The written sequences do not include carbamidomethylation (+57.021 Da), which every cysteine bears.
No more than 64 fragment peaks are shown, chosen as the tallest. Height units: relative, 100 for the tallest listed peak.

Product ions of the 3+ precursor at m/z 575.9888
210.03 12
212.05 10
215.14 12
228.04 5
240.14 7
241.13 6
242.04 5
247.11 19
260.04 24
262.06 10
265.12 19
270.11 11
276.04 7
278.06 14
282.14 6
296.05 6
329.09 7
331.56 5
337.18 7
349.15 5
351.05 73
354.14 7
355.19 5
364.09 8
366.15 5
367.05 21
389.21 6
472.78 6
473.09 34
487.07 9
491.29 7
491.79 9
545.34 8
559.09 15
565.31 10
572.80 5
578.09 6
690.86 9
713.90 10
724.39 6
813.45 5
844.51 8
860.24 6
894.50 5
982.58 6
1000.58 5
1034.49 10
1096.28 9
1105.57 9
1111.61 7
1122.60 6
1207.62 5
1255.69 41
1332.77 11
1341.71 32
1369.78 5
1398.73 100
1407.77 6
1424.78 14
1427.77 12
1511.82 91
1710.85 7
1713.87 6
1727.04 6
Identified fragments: y8 = 1000.58, y9^2+ +E = 565.31, y11 +PD = 1341.71, y12 +G = 1398.73, y13 +I = 1511.82, b2 +TI = 215.14, y8-H2O = 982.58, y8-H2O^2+ = 491.79, y9-H2O = 1111.61, y12-H2O^2+ = 690.86, int(GPD) = 270.11
Ranking:
#1 TIIGPDEPEKCLILK [moderate, 80%]
#2 something else [very low, 20%]
Neutral mass: 1724.945 Da

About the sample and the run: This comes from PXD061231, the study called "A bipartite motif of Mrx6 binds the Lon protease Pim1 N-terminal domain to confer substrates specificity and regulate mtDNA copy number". Source organism: Saccharomyces cerevisiae. Recorded for this sample: material: mitochondria. Peptides were generated by digestion with trypsin. Measured on impact II. Where isotope peaks gave a fragment's charge, it was converted to its singly charged m/z.